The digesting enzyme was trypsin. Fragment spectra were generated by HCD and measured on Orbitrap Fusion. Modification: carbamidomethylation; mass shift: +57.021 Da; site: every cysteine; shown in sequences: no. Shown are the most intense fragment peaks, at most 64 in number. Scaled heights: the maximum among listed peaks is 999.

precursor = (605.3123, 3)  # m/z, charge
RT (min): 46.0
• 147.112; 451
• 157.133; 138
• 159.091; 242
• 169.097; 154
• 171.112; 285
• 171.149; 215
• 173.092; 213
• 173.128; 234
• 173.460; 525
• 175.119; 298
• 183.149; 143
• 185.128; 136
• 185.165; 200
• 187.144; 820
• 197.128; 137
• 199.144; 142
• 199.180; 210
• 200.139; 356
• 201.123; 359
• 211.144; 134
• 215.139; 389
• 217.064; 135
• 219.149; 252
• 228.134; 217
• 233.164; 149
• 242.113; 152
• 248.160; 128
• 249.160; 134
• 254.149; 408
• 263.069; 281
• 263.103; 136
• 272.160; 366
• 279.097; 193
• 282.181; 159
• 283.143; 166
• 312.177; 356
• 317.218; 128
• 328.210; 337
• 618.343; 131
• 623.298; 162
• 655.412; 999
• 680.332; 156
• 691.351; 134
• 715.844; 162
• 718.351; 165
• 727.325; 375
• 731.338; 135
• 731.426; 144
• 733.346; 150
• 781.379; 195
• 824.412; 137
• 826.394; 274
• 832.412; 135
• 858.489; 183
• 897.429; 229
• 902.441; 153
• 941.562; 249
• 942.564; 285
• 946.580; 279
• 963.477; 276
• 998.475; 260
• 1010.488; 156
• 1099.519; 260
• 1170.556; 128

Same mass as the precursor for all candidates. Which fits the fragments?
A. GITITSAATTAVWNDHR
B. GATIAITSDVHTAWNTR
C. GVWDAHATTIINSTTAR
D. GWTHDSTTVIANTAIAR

Option A.

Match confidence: 99%
Peak labels: 159.091 immonium W, 171.112 b2, 175.119 y1, 254.149 b3-18, 272.160 b3, 312.177 y2, 727.325 y5, 826.394 y6, 897.429 y7, 998.475 y8, 1099.519 y9, 1170.556 y10